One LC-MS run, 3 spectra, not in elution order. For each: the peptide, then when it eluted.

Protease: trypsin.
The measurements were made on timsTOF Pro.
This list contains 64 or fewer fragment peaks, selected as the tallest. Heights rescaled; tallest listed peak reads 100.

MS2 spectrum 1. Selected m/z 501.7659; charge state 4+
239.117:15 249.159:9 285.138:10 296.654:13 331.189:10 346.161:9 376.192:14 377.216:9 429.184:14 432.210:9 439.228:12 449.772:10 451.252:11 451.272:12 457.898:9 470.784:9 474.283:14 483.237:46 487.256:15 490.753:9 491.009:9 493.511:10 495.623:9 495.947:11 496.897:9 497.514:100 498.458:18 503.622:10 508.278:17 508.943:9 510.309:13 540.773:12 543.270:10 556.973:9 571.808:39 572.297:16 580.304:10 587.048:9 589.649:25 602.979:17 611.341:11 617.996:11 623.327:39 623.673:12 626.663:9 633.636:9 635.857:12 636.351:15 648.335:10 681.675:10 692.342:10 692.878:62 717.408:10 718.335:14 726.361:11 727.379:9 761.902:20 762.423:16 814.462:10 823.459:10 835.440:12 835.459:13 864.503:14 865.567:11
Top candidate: HTPFHNKYRPQFYLR
How sure: secure
Fragment annotation:
- y3+, 451.272
- y6+, 823.459
- y8++, 571.808
- y9++, 635.857
- y10++, 692.878
- y12+++, 556.973
- b2+, 239.117
- b4+, 483.237
- precursor-NH3++++, 497.514
- HNKY internal, 543.270
Recorded at 24.1 min

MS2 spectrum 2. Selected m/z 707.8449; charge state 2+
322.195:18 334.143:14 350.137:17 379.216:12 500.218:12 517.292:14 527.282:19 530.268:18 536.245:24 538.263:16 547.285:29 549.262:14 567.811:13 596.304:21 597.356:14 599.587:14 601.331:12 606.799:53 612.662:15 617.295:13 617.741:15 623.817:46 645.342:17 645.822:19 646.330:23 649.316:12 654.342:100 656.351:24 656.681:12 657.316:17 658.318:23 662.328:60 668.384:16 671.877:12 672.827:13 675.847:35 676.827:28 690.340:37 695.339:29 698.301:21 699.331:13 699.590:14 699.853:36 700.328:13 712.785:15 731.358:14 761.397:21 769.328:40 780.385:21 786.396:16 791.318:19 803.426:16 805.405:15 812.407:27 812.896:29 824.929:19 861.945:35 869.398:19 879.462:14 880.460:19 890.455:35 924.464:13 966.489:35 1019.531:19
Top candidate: TTM(ox)VSVLEESFR
How sure: secure
Fragment annotation:
- y4+, 538.263
- y6+, 780.385
- y7+, 879.462
- y8+, 966.489
- y10++, 606.799
- y11++, 657.316
- b3+, 350.137
- b5+, 536.245
- b6-H2O+, 617.295
- precursor-CH4SO++, 675.847
- precursor-NH3++, 699.331
Recorded at 45.1 min

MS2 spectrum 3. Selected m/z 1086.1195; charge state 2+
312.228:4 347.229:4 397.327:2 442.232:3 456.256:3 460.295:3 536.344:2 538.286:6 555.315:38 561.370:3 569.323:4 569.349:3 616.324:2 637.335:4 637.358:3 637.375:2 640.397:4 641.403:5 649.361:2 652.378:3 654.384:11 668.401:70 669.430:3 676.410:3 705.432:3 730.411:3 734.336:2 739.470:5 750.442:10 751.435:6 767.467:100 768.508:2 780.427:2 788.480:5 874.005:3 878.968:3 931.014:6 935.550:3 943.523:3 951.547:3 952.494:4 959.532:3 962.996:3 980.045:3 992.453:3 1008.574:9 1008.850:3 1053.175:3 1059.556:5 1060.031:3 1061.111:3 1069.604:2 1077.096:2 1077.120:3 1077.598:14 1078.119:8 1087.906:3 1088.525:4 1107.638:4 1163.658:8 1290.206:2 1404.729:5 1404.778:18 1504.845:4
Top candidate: VIVNEIVPAEVGYLNTIISK
How sure: secure
Fragment annotation:
- y3+, 347.229
- y5+, 561.370
- y7+, 788.480
- y8+, 951.547
- y9+, 1008.574
- y10+, 1107.638
- y13+, 1404.778
- y18++, 980.045
- b3+, 312.228
- b5+, 555.315
- b6+, 668.401
- b7+, 767.467
- b9+, 935.550
- b11+, 1163.658
- b5-NH3+, 538.286
- b7-NH3+, 750.442
- a7+, 739.470
- precursor-H2O++, 1077.120
- precursor-NH3++, 1077.598
Recorded at 78.0 min